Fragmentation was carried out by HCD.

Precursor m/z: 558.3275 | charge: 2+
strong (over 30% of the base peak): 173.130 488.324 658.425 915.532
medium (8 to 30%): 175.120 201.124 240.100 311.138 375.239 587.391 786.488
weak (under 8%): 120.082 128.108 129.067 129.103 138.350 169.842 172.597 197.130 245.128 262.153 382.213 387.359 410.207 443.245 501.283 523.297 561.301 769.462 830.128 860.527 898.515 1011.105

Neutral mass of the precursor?
The expression (m/z − 1.00728) × 2 evaluates to 1114.640 Da.

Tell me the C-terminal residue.
Arginine, symbol R.

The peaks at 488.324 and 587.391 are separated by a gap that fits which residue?
The residue matching the gap of 99.067 is valine (V), residue mass 99.068.

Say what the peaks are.
175.120 (y1), 262.153 (y2), 375.239 (y3), 488.324 (y4), 587.391 (y5), 658.425 (y6), 786.488 (y7), 915.532 (y8), 201.124 (b2), 245.128 (y2-NH3), 769.462 (y7-NH3), 173.130 (a2)

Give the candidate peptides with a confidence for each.
TVEQAVLLSR [99%]

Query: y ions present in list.
y1, y2, y3, y4, y5, y6, y7 and y8.

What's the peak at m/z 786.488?
m/z 786.488, ion y7, the last 7 residues (QAVLLSR), charge 1+.

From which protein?
ATP synthase mitochondrial F1 complex assembly factor 2 (ATPAF2, Q8N5M1), residues 229 to 238.